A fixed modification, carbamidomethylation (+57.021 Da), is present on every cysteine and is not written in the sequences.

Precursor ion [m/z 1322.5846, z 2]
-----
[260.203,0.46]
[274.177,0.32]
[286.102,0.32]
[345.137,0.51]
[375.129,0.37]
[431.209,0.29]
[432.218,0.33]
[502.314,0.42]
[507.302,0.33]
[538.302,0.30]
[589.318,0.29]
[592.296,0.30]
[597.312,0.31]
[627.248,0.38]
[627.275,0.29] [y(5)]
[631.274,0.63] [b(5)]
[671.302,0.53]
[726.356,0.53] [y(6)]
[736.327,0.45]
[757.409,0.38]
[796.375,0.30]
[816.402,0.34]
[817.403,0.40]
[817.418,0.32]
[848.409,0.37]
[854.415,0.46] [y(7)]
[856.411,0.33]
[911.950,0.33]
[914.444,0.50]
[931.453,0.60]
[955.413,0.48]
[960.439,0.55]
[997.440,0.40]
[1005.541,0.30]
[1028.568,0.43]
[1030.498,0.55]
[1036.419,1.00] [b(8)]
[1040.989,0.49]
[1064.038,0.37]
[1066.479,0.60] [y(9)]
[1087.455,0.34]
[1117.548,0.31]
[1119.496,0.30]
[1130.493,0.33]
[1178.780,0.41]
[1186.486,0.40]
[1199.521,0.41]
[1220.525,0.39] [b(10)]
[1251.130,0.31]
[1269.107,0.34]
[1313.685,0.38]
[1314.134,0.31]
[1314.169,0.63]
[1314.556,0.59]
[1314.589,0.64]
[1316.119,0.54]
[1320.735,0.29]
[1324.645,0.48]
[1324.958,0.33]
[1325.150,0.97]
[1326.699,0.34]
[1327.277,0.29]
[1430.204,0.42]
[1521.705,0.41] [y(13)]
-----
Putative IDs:
  (pyro)-QKDEFFEESPPFNPDQVFSDMK - 0.90
PTMs: cyclisation to pyroglutamate on the N-terminus | Elemental formula: C120H166N26O40S | Calculated monoisotopic mass: 2643.1475 Da | Backbone bonds with an ion: 8 of 21 | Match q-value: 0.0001 | Observed mass: 2643.155 Da | Stretches of unproven order: Q1-F5, F6-E8, P11-N13, P14-D15, F18-K22

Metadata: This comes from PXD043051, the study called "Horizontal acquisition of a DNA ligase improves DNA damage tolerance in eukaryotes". The sample was taken from Adineta vaga. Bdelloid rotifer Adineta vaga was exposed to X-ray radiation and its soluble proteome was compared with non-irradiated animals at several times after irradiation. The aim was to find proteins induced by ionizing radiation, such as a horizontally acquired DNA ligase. Recorded for this sample: material: whole animal soluble protein extract. For digestion, trypsin was used. The measurements were made on timsTOF Pro.